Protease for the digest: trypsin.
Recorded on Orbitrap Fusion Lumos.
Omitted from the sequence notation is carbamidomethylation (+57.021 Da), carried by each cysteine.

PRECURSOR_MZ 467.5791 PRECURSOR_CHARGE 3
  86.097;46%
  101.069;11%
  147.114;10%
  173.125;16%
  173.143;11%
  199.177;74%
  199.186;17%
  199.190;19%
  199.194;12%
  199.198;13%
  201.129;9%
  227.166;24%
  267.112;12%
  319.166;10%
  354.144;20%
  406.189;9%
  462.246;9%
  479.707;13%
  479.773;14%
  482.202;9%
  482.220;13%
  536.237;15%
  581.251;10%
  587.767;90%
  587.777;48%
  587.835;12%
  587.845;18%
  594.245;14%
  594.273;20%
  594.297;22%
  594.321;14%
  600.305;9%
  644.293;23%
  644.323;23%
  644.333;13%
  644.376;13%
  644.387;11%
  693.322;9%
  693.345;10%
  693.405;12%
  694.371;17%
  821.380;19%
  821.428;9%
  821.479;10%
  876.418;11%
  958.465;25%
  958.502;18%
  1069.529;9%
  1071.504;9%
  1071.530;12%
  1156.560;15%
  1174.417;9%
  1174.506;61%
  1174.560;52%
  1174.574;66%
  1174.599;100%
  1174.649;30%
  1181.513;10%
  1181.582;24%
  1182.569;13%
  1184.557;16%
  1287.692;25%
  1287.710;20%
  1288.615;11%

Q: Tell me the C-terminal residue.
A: K (lysine).

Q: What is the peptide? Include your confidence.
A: {"LLSEHQVTSSGDK": 0.99}

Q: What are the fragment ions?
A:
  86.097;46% imm. L/I
  101.069;11% imm. Q
  147.114;10% y1
  173.125;16% unassigned
  173.143;11% unassigned
  199.177;74% a2
  199.186;17% unassigned
  199.190;19% unassigned
  199.194;12% unassigned
  199.198;13% unassigned
  201.129;9% unassigned
  227.166;24% unassigned
  267.112;12% unassigned
  319.166;10% y3
  354.144;20% internal SEH
  406.189;9% y4
  462.246;9% unassigned
  479.707;13% unassigned
  479.773;14% unassigned
  482.202;9% internal SEHQ
  482.220;13% unassigned
  536.237;15% unassigned
  581.251;10% unassigned
  587.767;90% y11²⁺
  587.777;48% unassigned
  587.835;12% unassigned
  587.845;18% unassigned
  594.245;14% unassigned
  594.273;20% y6
  594.297;22% unassigned
  594.321;14% unassigned
  600.305;9% unassigned
  644.293;23% unassigned
  644.323;23% y12²⁺
  644.333;13% unassigned
  644.376;13% unassigned
  644.387;11% unassigned
  693.322;9% unassigned
  693.345;10% y7
  693.405;12% unassigned
  694.371;17% unassigned
  821.380;19% y8
  821.428;9% unassigned
  821.479;10% unassigned
  876.418;11% unassigned
  958.465;25% y9
  958.502;18% unassigned
  1069.529;9% y10-H2O
  1071.504;9% unassigned
  1071.530;12% unassigned
  1156.560;15% y11-H2O
  1174.417;9% unassigned
  1174.506;61% unassigned
  1174.560;52% y11
  1174.574;66% unassigned
  1174.599;100% unassigned
  1174.649;30% unassigned
  1181.513;10% unassigned
  1181.582;24% unassigned
  1182.569;13% unassigned
  1184.557;16% unassigned
  1287.692;25% unassigned
  1287.710;20% unassigned
  1288.615;11% unassigned

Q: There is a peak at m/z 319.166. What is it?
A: The peak at m/z 319.166 is y3: the last 3 residues (GDK), charge 1+.

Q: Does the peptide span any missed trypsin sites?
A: None present.